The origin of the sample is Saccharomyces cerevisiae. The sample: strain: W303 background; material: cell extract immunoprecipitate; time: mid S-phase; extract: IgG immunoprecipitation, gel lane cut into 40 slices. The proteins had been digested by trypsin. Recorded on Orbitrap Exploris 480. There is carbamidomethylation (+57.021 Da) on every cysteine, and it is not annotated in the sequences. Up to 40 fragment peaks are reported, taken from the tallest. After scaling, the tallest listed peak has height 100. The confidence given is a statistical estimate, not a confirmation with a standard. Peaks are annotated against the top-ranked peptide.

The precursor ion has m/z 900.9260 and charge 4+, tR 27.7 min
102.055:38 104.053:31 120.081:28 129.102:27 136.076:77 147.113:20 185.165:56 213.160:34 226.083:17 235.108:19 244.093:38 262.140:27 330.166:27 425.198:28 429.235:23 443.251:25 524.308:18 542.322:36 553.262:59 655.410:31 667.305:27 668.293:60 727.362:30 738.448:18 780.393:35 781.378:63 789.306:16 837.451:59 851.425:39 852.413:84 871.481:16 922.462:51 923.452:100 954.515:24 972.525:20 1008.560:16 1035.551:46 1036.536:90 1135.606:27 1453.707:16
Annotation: 147.11 y1; 262.14 y2; 553.26 y5; 667.31 y6; 780.39 y7; 851.43 y8; 922.46 y9; 1035.55 y10; 213.16 b2; 429.24 b4; 542.32 b5; 871.48 b8; 972.53 b9; 129.10 y1-H2O; 524.31 b5-H2O; 954.52 b9-H2O; 185.17 a2; 226.08 EN-H2O internal; 235.11 AY internal; 244.09 EN internal; 330.17 LSE internal; 443.25 LSEL internal; 102.06 E immonium; 104.05 M immonium; 136.08 Y immonium
Assignment: VLSELLTDTLENDGEMYGNENEVLAALNGAYDK [90%]
PTMs: none; Elemental formula: C154H242N38O59S; Precursor mass error: -2.1 ppm; Share of listed intensity explained: 56%; Bond coverage: 13 of 32; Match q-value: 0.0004; Organism: Saccharomyces cerevisiae; Precursor neutral mass: 3599.675 Da; Order taken from the database: V1-L2, S3-E4, L6-D8, L10-V23, G29-Y31